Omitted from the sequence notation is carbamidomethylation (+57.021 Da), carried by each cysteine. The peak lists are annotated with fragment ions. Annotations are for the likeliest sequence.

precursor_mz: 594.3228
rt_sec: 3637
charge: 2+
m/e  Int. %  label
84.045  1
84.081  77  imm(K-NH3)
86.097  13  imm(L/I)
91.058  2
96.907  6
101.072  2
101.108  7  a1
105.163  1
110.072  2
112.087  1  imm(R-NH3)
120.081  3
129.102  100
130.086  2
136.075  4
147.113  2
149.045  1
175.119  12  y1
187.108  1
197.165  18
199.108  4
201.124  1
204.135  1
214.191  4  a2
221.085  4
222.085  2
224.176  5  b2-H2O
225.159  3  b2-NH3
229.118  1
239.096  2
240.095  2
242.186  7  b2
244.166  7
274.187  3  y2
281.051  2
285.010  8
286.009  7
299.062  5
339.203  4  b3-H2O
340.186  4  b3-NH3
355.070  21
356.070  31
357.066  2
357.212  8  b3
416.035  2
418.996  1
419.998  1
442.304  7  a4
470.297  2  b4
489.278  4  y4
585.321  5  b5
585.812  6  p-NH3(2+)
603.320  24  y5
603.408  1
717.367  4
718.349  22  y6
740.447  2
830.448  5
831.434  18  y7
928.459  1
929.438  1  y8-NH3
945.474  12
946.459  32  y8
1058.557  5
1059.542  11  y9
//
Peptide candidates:
* KIDIN(+0.98)NTNVR, probability 80%
* KIDLN(+0.98)NTNVR, probability 15%
Mass alone cannot separate the I and L versions.

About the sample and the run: Enzyme: trypsin. These are HCD spectra acquired on Q Exactive.